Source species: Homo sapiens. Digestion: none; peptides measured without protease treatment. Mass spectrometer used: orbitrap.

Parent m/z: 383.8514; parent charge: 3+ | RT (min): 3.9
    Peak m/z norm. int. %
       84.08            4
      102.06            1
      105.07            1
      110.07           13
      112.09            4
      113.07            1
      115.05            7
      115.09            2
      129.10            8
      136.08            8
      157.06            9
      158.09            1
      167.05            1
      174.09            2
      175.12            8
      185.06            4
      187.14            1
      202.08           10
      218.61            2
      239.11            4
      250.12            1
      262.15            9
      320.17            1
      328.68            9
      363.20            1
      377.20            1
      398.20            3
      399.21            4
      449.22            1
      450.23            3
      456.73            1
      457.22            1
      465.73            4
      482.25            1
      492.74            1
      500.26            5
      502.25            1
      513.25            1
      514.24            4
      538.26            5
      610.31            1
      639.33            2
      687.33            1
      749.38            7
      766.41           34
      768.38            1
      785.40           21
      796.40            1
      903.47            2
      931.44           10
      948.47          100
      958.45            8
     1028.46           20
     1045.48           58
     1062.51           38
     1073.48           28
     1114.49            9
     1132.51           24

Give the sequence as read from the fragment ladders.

The precursor ion at m/z 383.8514 carries charge 3+, so its neutral mass is 1148.532 Da.

y series read C-terminus first; origin at water plus a proton (19.018):
y1 175.12: +156.10 = R
y2 262.15: +87.03 = S
y3 399.21: +137.06 = H
y4 500.26: +101.05 = T
y6 785.40: +285.14 = a gap that fits E + R, or V + W (order open)
y7 948.47: +163.07 = Y
y8 1062.51: +114.04 = N
Step from the final y ion to the whole peptide (MH+): 87.03 = S

Putting the steps together: SNY{285.14}THSR. This is not a full sequence.

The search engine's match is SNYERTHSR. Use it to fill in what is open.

Gap 285.14 -> ER (285.144)
The whole peptide comes to 1148.532 Da, against 1148.532 measured.

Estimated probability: 99%
Peak assignments: y7 at 948.47 | y8-NH3 at 1045.48 | y8 at 1062.51 | y6 at 785.40 | immonium H at 110.07 | y7-NH3 at 931.44 | b2 at 202.08 | y5++ at 328.68 | y2 at 262.15 | y1 at 175.12 | immonium Y at 136.08 | y4 at 500.26 | b2-NH3 at 185.06 | internal TH at 239.11 | y3 at 399.21 | immonium R-NH3 at 112.09 | y7-H2O++ at 465.73 | a2 at 174.09 | y5-NH3 at 639.33 | y1-NH3 at 158.09 | y4-H2O at 482.25 | y6-NH3 at 768.38 | y5-NH3++ at 320.17 | immonium E at 102.06